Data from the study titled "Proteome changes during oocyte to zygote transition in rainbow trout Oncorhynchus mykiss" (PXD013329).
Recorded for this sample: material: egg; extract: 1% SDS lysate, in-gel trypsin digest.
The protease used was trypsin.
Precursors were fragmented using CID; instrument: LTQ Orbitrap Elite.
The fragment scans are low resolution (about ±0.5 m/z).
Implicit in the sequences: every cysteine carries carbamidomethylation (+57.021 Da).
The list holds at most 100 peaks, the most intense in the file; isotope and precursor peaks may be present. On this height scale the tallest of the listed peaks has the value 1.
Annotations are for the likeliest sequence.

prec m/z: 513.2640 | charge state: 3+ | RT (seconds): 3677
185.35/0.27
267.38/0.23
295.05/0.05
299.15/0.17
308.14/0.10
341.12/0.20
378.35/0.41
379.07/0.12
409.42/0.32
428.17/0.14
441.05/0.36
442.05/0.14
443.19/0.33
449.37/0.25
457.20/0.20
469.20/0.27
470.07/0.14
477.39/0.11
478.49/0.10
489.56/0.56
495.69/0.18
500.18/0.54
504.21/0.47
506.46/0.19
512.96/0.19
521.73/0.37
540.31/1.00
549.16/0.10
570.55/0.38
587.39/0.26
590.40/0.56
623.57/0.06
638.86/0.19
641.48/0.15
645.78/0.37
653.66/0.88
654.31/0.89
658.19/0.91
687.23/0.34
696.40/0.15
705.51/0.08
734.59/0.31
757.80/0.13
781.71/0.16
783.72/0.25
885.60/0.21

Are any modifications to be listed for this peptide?
Negative.

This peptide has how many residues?
Length: 13 residues.

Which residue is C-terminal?
K = lysine.

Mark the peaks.
y4 (540.31) | y5 (653.66) | y7^2+ (441.05) | y10^2+ (590.40) | y11^2+ (654.31) | b5 (587.39) | b8 (885.60) | b8^2+ (443.19) | b9^2+ (500.18) | b11^2+ (638.86) | b12^2+ (696.40)

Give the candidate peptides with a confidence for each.
MVQEVAVQLFMDK (prob. 99%)

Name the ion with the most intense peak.
The peak at m/z 540.31 is assigned to y4, which represents the last 4 residues (FMDK), charge 1+.